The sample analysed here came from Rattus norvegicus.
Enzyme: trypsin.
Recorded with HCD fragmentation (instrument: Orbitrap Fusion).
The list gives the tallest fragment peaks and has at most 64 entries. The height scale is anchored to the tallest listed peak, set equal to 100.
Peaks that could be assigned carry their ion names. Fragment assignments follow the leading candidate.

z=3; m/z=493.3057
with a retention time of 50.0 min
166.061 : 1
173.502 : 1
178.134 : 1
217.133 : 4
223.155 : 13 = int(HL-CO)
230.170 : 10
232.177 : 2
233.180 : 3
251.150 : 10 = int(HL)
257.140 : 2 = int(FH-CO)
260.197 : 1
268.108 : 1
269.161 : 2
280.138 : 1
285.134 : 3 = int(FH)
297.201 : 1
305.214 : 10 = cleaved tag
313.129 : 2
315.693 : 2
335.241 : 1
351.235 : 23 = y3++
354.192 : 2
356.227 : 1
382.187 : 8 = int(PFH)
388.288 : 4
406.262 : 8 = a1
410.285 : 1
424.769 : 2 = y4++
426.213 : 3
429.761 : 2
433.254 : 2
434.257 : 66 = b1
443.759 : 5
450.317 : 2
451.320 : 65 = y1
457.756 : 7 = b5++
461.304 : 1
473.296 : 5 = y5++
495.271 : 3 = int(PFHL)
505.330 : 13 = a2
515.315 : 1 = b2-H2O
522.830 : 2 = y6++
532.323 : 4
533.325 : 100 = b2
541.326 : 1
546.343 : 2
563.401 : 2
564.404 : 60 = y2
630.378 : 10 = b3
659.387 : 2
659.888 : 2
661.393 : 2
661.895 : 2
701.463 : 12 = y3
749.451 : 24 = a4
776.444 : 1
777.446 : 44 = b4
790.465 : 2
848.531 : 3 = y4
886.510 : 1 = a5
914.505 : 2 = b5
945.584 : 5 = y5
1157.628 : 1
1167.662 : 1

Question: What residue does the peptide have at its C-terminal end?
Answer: Lysine, K.

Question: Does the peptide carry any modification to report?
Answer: Yes, report a TMTpro tag on the N-terminus and a TMTpro tag on K7.

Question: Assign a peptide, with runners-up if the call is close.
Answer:
1. [TMTpro]-EVPFHLK[TMTpro]: 99%